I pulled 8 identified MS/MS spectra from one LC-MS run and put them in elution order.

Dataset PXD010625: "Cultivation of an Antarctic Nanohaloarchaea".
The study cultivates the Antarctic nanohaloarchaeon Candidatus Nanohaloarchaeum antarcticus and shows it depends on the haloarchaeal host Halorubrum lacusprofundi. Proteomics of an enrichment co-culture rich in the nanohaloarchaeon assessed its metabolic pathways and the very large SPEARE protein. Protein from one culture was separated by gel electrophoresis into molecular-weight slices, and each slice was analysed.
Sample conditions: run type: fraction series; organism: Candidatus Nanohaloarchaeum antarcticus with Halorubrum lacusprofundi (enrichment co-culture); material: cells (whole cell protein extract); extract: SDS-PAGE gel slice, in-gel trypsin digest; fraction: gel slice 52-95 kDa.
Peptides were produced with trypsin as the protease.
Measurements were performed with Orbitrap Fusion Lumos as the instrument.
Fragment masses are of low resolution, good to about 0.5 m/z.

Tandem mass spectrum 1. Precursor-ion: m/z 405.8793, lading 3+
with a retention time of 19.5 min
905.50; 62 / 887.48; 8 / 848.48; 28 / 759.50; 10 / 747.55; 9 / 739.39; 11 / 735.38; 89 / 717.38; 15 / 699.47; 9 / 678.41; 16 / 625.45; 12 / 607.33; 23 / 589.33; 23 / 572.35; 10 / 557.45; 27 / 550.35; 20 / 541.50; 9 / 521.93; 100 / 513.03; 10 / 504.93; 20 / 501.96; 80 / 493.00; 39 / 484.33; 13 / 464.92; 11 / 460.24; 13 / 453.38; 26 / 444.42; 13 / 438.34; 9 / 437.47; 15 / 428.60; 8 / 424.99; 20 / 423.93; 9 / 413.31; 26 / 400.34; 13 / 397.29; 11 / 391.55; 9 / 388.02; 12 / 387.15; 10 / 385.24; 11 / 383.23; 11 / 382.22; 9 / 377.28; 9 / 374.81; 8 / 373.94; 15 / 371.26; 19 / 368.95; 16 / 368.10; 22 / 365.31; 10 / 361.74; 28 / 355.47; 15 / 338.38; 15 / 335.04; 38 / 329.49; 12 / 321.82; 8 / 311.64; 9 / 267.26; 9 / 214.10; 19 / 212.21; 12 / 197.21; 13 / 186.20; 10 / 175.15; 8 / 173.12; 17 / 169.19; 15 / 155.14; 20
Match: VNPGIGAGHHEK (0.99)
Ions assigned: 413.31 y(3)+ +HEK; 550.35 y(4)+ +H; 607.33 y(5)+ +G; 678.41 y(6)+ +A; 735.38 y(7)+ +G; 848.48 y(8)+ +I; 424.99 y(8)++; 905.50 y(9)+ +G; 453.38 y(9)++; 501.96 y(10)++ +P; 335.04 y(10)+++; 214.10 b(2)+ +VN; 589.33 y(5)-H2O+; 493.00 y(10)-H2O++; 186.20 a(2)+

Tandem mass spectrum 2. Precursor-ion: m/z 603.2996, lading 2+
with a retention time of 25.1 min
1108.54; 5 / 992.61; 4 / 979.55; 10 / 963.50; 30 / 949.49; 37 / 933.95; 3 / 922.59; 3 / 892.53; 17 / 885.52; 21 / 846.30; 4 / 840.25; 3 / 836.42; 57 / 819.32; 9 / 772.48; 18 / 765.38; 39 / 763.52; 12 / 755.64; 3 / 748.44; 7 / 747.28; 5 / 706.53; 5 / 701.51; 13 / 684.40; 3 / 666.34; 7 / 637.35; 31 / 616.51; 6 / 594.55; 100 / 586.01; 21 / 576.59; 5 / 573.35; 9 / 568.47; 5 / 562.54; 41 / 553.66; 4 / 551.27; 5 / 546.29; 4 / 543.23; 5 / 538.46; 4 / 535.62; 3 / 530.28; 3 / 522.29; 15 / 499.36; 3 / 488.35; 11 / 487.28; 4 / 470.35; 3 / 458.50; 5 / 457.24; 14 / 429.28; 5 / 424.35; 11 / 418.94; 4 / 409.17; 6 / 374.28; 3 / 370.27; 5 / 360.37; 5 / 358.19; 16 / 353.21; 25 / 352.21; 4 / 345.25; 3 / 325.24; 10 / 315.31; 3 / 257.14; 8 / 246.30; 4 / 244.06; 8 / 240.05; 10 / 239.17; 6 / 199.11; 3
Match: QQIAQDLM(ox)SR (0.99)
Ions assigned: 409.17 y(3)+ +M(ox)SR; 522.29 y(4)+ +L; 637.35 y(5)+ +D; 765.38 y(6)+ +Q; 836.42 y(7)+ +A; 949.49 y(8)+ +I; 257.14 b(2)+ +QQ; 370.27 b(3)+ +I; 684.40 b(6)+ +AQD; 747.28 y(6)-H2O+; 748.44 y(6)-NH3+; 819.32 y(7)-NH3+; 239.17 b(2)-H2O+; 240.05 b(2)-NH3+; 352.21 b(3)-H2O+; 353.21 b(3)-NH3+; 424.35 b(4)-NH3+; 551.27 b(5)-H2O+; 666.34 b(6)-H2O+; 594.55 p-H2O++

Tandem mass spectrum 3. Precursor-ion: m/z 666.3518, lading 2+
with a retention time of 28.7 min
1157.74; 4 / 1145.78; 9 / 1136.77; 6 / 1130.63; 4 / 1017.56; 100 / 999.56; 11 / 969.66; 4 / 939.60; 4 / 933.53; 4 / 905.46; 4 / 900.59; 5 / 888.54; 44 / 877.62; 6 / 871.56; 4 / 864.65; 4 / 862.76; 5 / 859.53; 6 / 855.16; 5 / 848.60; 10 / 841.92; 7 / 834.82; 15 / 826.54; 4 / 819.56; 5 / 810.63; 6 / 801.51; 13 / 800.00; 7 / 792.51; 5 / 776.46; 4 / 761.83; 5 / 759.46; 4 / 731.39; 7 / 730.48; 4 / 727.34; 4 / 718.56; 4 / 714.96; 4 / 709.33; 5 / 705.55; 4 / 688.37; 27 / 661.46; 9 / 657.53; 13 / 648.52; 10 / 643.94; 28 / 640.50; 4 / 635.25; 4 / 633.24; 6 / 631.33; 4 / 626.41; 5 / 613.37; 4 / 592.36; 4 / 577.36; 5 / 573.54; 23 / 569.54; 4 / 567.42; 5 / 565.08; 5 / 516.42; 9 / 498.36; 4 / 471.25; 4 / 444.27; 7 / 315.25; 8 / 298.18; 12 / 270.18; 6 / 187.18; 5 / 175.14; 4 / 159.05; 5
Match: WKESIGDEIVR (0.99)
Ions assigned: 175.14 y(1)+ +R; 516.42 y(4)+ +EIV; 631.33 y(5)+ +D; 688.37 y(6)+ +G; 801.51 y(7)+ +I; 888.54 y(8)+ +S; 1017.56 y(9)+ +E; 1145.78 y(10)+ +K; 573.54 y(10)++; 315.25 b(2)+ +WK; 444.27 b(3)+ +E; 1157.74 b(10)+; 498.36 y(4)-H2O+; 613.37 y(5)-H2O+; 871.56 y(8)-NH3+; 999.56 y(9)-H2O+; 298.18 b(2)-NH3+; 626.41 b(5)-H2O+; 657.53 p-H2O++

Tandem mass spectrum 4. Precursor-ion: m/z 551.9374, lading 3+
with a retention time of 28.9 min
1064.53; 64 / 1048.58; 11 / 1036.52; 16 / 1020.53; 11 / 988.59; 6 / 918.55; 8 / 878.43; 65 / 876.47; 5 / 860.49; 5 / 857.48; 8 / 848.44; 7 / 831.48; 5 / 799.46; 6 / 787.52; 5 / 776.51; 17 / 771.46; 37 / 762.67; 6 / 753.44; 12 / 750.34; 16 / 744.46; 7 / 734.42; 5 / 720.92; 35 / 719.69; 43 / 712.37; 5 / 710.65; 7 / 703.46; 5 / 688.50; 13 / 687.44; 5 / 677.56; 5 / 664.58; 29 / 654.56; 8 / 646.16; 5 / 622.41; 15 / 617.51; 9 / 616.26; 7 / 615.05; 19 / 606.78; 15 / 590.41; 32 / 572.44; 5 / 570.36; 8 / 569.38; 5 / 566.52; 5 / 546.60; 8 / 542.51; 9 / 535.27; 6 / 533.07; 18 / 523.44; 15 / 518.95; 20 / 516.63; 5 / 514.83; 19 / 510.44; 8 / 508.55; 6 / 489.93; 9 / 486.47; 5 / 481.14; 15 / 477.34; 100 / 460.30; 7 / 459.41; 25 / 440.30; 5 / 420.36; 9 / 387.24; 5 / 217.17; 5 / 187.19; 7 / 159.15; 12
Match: SEFRTEQWIGTSGR (0.99)
Ions assigned: 420.36 y(4)+; 477.34 y(5)+ +G; 590.41 y(6)+ +I; 776.51 y(7)+ +W; 646.16 y(11)++; 719.69 y(12)++ +F; 217.17 b(2)+ +SE; 750.34 b(6)+; 878.43 b(7)+ +Q; 1064.53 b(8)+ +W; 533.07 b(8)++; 572.44 y(6)-H2O+; 860.49 b(7)-H2O+; 159.15 imm W

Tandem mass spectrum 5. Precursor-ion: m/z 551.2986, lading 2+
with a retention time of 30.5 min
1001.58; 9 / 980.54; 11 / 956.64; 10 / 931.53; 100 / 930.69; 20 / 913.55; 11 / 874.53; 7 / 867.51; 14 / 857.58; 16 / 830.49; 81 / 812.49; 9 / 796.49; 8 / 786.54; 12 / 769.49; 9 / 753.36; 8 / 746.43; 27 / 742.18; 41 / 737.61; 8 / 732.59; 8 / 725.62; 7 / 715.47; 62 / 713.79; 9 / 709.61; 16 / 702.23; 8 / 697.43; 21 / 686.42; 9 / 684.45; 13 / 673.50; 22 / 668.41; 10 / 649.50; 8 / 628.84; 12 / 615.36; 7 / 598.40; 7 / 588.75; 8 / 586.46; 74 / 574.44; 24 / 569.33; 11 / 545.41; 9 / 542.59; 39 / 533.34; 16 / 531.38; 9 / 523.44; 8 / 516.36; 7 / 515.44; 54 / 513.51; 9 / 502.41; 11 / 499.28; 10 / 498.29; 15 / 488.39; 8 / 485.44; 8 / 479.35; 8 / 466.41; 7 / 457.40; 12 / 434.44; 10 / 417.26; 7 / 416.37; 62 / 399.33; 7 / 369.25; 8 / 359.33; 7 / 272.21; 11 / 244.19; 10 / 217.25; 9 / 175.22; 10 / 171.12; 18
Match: GLTDEAVGALR (0.99)
Ions assigned: 175.22 y(1)+ +R; 359.33 y(3)+ +AL; 416.37 y(4)+ +G; 515.44 y(5)+ +V; 586.46 y(6)+ +A; 715.47 y(7)+ +E; 830.49 y(8)+ +D; 931.53 y(9)+ +T; 466.41 y(9)++; 171.12 b(2)+ +GL; 272.21 b(3)+ +T; 686.42 b(7)+; 399.33 y(4)-NH3+; 697.43 y(7)-H2O+; 812.49 y(8)-H2O+; 913.55 y(9)-H2O+; 369.25 b(4)-H2O+; 498.29 b(5)-H2O+; 569.33 b(6)-H2O+; 668.41 b(7)-H2O+; 796.49 b(9)-H2O+; 244.19 a(3)+; 488.39 a(5)+; 542.59 p-H2O++; 417.26 y(4)+ 13C

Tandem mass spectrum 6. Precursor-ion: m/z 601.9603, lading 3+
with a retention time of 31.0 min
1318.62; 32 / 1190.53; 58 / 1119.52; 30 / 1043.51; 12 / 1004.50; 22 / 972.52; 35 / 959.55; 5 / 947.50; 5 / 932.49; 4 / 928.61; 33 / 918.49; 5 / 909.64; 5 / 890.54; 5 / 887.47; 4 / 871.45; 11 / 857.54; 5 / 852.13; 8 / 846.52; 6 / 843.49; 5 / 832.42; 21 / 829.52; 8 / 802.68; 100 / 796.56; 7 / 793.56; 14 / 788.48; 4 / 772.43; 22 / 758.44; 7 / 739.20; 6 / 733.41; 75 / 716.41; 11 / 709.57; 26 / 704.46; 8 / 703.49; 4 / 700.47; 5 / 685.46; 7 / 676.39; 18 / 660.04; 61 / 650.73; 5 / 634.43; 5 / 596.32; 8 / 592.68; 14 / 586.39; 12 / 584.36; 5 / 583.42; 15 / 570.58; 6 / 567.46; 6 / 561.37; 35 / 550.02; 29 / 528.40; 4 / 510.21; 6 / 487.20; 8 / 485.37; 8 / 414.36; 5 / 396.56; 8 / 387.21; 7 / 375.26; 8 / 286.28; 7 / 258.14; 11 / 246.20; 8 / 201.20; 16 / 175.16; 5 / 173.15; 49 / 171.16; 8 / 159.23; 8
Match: TVWVKADGDVGDWEAR (0.99)
Ions assigned: 175.16 y(1)+ +R; 246.20 y(2)+ +A; 375.26 y(3)+ +E; 561.37 y(4)+ +W; 676.39 y(5)+ +D; 733.41 y(6)+ +G; 832.42 y(7)+ +V; 947.50 y(8)+ +D; 1004.50 y(9)+ +G; 1119.52 y(10)+ +D; 1190.53 y(11)+ +A; 1318.62 y(12)+ +K; 660.04 y(12)++; 709.57 y(13)++ +V; 802.68 y(14)++ +W; 852.13 y(15)++ +V; 201.20 b(2)+ +TV; 387.21 b(3)+ +W; 685.46 b(6)+ +VKA; 857.54 b(8)+ +DG; 972.52 b(9)+ +D; 716.41 y(6)-NH3+; 700.47 y(13)-H2O++; 793.56 y(14)-H2O++; 173.15 a(2)+; 586.39 a(5)+; 772.43 a(7)+; 829.52 a(8)+; 159.23 imm W

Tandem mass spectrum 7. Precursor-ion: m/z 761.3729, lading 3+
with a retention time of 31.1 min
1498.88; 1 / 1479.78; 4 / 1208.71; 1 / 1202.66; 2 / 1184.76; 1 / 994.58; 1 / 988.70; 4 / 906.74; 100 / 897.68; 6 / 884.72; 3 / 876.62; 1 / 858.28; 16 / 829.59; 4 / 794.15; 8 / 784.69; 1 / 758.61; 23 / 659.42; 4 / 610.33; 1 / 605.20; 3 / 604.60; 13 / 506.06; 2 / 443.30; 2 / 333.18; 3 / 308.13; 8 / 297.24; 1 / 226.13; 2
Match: SGYYPGAAPTDVTLVADRDTGR (0.90)
Ions assigned: 333.18 y(3)+ +TGR; 1202.66 y(11)+; 659.42 y(12)++ +D; 758.61 y(14)++ +PT; 794.15 y(15)++ +A; 829.59 y(16)++ +A; 858.28 y(17)++ +G; 906.74 y(18)++ +P; 308.13 b(3)+ +SGY; 897.68 y(18)-H2O++; 604.60 y(5)+ or y(18)+++

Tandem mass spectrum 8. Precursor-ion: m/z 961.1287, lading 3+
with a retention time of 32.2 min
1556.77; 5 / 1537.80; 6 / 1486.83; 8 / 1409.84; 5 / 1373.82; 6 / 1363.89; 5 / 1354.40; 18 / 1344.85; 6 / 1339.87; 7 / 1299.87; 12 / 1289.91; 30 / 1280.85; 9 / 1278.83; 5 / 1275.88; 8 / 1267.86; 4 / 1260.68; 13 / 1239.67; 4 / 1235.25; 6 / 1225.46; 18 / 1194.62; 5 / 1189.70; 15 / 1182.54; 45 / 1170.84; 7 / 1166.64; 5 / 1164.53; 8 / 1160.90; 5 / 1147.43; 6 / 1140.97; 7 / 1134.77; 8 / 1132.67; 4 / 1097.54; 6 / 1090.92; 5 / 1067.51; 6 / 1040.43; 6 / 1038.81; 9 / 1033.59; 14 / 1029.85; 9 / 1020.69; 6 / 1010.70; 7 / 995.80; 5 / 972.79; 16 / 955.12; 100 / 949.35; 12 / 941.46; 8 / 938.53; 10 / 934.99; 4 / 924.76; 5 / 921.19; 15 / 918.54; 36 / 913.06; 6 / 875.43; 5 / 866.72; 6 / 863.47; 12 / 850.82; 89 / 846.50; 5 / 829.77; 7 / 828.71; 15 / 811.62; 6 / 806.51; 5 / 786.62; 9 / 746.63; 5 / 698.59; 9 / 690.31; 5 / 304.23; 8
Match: EHEEAARDEDGRLLAGVAVGPFEEER (0.99)
Ions assigned: 304.23 y(2)+ +ER; 863.47 y(7)+; 1033.59 y(9)+ +AV; 1132.67 y(10)+ +V; 1189.70 y(11)+ +G; 1260.68 y(12)+ +A; 1373.82 y(13)+ +L; 1486.83 y(14)+ +L; 850.82 y(16)++ +GR; 972.79 y(18)++ +ED; 786.62 y(22)+++; 918.54 y(25)+++ +HEE; 938.53 b(8)+; 1067.51 b(9)+ +E; 1182.54 b(10)+ +D; 1239.67 b(11)+ +G; 698.59 b(12)++ +R; 811.62 b(14)++ +LL; 875.43 b(16)++ +AG; 1038.81 b(20)++; 1160.90 b(22)++ +PF; 1225.46 b(23)++ +E; 1289.91 b(24)++ +E; 1354.40 b(25)++ +E; 1134.77 y(21)-H2O++; 1164.53 b(10)-H2O+; 1280.85 b(24)-H2O++; 1029.85 b(20)-H2O++ or y(19)++; 955.12 p-H2O+++